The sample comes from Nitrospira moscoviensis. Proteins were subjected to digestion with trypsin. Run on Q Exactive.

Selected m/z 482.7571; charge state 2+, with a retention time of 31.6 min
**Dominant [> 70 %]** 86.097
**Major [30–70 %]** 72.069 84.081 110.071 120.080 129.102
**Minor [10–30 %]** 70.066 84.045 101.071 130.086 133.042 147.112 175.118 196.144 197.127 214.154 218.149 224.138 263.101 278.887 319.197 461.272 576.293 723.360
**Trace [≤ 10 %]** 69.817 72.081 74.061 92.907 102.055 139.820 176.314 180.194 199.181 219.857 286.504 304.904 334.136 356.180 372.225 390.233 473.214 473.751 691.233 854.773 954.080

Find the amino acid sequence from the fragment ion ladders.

The 2+ precursor ion, m/z 482.7571, has neutral mass 963.500 Da.

From the C-terminus, the y series, with water plus one proton (19.018) as its origin:
y1 147.112: +128.094 = K
y2 218.149: +71.037 = A
y3 319.197: +101.048 = T
y4 390.233: +71.036 = A
y5 461.272: +71.039 = A
y6 576.293: +115.021 = D
y7 723.360: +147.067 = F
Intact peptide (MH+) less the final y ion: 241.15 = a gap, perhaps L/I + Q

Combined: {241.15}FDAATAK. These steps give only the mass of each gap.

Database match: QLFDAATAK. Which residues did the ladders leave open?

241.15: QL, 241.143 by calculation
Its calculated mass is 963.503 Da, and the precursor gives 963.500.

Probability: 0.99
Fragment annotation:
m/z 74.061: Imm-T
m/z 84.045: Imm-Q-NH3
m/z 84.081: Imm-K-NH3
m/z 86.097: Imm-L/I
m/z 101.071: a1
m/z 120.080: Imm-F
m/z 129.102: y1-H2O
m/z 130.086: y1-NH3
m/z 147.112: y1
m/z 214.154: a2
m/z 218.149: y2
m/z 224.138: b2-H2O
m/z 263.101: FD internal
m/z 319.197: y3
m/z 334.136: FDA internal
m/z 372.225: y4-H2O
m/z 390.233: y4
m/z 461.272: y5
m/z 473.751: precursor-H2O^2+
m/z 576.293: y6
m/z 723.360: y7